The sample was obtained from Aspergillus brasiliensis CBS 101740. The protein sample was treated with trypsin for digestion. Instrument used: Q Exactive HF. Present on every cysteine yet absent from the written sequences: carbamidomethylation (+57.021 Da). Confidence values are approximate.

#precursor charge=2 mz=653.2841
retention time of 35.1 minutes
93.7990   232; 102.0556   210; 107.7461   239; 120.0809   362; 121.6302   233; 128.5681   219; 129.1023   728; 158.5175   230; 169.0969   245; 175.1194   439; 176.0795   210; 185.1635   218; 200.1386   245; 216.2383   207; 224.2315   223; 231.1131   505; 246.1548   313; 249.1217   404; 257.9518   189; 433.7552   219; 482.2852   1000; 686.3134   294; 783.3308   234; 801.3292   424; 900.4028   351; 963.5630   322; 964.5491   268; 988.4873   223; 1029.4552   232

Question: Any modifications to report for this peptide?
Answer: No, there is none to report.

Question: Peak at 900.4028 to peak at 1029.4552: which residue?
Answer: Gap of 129.0524 observed, consistent with residue mass 129.0426 for glutamate (E).

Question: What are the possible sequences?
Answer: EFEVDSYSSSR (0.99)

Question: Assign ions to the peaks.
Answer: y1 (175.12) | y7 (801.33) | a2 (249.12) | F immonium (120.08) | y8 (900.40) | y6 (686.31) | y7-H2O (783.33) | y9 (1029.46) | a1 (102.06)

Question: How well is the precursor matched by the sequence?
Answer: The expected m/z is 653.2833, making the error +1.2 ppm.

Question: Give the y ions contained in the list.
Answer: y1, y6, y7, y8 and y9.